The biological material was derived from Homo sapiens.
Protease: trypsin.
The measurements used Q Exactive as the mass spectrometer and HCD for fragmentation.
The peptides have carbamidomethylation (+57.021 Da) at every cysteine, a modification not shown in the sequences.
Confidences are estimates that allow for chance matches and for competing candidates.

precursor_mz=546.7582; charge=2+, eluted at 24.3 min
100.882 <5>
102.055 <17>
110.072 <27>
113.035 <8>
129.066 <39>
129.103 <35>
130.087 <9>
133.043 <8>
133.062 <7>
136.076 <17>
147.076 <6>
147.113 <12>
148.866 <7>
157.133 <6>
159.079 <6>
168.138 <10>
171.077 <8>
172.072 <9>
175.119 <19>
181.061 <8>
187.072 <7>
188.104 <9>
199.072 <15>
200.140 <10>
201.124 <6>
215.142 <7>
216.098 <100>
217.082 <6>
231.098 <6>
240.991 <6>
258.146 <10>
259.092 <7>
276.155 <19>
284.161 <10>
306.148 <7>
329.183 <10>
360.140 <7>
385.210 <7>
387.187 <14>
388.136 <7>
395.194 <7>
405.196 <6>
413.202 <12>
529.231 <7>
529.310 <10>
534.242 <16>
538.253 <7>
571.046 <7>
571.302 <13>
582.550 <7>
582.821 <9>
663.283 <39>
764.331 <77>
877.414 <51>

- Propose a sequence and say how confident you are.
    TNLTEEEEK [99%]

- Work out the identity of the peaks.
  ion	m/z
y1	147.113
y2	276.155
y3	405.196
y4	534.242
y5	663.283
y6	764.331
y7	877.414
b2	216.098
b3	329.183
y1-H2O	129.103
y1-NH3	130.087
y2-H2O	258.146
y3-H2O	387.187
b2-NH3	199.072
b4-NH3	413.202
a2	188.104
TE internal	231.098
EE internal	259.092
TEE internal	360.140
EEE internal	388.136
immonium E	102.055

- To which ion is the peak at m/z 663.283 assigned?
  m/z 663.283: y5, the last 5 residues (EEEEK), charge 1+.

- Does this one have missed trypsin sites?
  None were missed.

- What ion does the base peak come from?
  The peak at m/z 216.098 is assigned to b2, which represents the first 2 residues (TN), charge 1+.